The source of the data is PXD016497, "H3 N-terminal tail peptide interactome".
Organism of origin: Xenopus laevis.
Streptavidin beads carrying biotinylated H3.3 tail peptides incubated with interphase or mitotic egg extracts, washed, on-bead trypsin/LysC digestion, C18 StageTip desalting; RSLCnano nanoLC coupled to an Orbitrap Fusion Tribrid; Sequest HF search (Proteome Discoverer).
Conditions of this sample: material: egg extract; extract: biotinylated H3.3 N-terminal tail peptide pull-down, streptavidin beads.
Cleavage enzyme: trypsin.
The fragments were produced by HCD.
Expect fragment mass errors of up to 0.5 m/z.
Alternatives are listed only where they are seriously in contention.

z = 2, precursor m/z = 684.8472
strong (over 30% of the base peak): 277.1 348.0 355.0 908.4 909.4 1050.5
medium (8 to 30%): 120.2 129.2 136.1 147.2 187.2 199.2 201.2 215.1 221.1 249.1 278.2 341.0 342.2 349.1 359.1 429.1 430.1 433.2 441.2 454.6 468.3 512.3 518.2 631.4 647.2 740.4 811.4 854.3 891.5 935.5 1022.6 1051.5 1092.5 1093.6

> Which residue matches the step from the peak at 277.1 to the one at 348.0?
Gap of 70.9 observed, consistent with residue mass 71.0 for alanine (A).

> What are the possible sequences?
FEALPAIDAYMK (near certain, 99%)

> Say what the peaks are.
imm. Y at 136.1 | y1 at 147.2 | a2 at 249.1 | b2 at 277.1 | y2 at 278.2 | b3 at 348.0 | a4 at 433.2 | y3 at 441.2 | y4 at 512.3 | y6 at 740.4 | y7 at 811.4 | y8 at 908.4 | y8 M+1 at 909.4 | y10 at 1092.5

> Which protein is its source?
Glutathione S-transferase (gstm1.S, Q7SZ23), residues 188 to 199 (other genes whose proteins hold it: 1).

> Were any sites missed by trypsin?
Count: 0.

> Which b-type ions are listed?
b2 and b3.

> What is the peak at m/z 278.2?
At m/z 278.2 the ion is y2, which denotes the last 2 residues (MK), charge 1+.